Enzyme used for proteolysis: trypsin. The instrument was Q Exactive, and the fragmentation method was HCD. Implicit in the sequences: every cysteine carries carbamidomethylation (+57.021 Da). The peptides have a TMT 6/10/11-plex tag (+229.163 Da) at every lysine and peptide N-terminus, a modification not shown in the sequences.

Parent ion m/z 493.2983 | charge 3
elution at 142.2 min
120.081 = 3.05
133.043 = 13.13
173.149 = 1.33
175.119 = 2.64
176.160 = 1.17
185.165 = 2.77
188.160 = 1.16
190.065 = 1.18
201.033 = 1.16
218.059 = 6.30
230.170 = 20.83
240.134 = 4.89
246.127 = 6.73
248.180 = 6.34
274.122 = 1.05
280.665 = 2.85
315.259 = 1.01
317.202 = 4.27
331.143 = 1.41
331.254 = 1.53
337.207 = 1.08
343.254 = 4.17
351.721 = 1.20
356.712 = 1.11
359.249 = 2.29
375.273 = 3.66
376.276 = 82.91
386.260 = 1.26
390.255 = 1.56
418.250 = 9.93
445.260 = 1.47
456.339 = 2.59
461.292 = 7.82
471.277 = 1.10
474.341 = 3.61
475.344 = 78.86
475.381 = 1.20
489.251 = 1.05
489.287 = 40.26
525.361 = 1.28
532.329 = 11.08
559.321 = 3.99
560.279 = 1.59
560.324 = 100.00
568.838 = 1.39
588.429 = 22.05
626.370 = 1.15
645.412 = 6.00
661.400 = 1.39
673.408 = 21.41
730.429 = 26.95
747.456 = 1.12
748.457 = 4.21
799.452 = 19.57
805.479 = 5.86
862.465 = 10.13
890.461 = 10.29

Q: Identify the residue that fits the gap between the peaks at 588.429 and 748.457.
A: Delta = 160.028; match: cysteine (C) with carbamidomethylation (residue mass 160.031).

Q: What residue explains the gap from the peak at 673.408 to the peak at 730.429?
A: That is a gap of 57.021, so it matches glycine (G) (residue mass 57.021).

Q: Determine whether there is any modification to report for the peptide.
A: The answer is no.

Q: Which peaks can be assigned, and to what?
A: y1 = 376.276, y2 = 475.344, y3 = 588.429, y4 = 748.457, y5 = 805.479, b1 = 317.202, b2 = 418.250, b3 = 489.287, b4 = 560.324, b5 = 673.408, b6 = 730.429, b7 = 890.461, y1-NH3 = 359.249, b3-H2O = 471.277, a2 = 390.255, a3 = 461.292, a4 = 532.329, a5 = 645.412, a7 = 862.465, internal-GC-CO = 190.065, internal-GC = 218.059, internal-CL-CO = 246.127, internal-CL = 274.122, internal-LGC = 331.143, imm(C(cam)) = 133.043, intact tag = 230.170

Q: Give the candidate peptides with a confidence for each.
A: {"STAALGCLVK": "99%"}